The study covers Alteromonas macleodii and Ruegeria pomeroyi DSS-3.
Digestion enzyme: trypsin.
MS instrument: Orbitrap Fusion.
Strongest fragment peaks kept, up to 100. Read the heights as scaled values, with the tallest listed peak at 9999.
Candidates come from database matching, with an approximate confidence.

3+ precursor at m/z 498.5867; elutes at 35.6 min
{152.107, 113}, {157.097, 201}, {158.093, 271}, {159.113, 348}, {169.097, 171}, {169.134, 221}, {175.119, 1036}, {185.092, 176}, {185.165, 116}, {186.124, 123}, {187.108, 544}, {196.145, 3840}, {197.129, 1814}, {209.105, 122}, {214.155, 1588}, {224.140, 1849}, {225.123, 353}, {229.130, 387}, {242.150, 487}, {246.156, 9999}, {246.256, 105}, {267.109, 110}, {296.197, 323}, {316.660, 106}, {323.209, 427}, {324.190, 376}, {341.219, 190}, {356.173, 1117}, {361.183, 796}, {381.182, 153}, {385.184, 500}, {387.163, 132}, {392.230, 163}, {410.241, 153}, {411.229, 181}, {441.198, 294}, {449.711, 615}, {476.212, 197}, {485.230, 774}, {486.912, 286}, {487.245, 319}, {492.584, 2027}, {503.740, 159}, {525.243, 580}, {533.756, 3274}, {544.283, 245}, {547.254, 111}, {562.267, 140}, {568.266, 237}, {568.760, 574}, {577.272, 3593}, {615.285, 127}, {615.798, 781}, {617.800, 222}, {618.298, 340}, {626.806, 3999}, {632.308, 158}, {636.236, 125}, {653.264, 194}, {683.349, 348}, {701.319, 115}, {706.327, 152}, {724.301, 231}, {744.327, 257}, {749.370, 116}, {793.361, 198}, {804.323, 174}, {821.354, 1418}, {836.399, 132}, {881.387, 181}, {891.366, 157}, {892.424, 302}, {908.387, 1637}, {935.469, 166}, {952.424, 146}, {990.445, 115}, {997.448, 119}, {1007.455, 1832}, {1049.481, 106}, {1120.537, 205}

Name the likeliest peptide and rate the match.
1. QLVSPAHERDDAR | 99%

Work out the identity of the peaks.
int. SP-CO = 157.097 | y1-NH3 = 158.093 | int. VS-CO = 159.113 | int. PA = 169.097 | y1 = 175.119 | int. SP = 185.092 | int. VS = 187.108 | int. AH = 209.105 | a2 = 214.155 | b2-H2O = 224.140 | b2-NH3 = 225.123 | y2-NH3 = 229.130 | b2 = 242.150 | y2 = 246.156 | int. HE = 267.109 | y5++ = 316.660 | b3-H2O = 323.209 | b3-NH3 = 324.190 | b3 = 341.219 | y3 = 361.183 | y6++ = 381.182 | y10+++ = 385.184 | int. RDD = 387.163 | b4-H2O = 410.241 | y7-NH3++ = 441.198 | y7++ = 449.711 | y4 = 476.212 | y8++ = 485.230 | parent-H2O+++ = 492.584 | y9-NH3++ = 525.243 | y9++ = 533.756 | y10-H2O++ = 568.266 | y10-NH3++ = 568.760 | y10++ = 577.272 | y5-NH3 = 615.285 | b11-H2O++ = 615.798 | y11-H2O++ = 617.800 | y11-NH3++ = 618.298 | y11++ = 626.806 | y5 = 632.308 | y12++ = 683.349 | int. PAHERD = 706.327 | y6-NH3 = 744.327 | y7-NH3 = 881.387 | y8-NH3 = 952.424 | y9-NH3 = 1049.481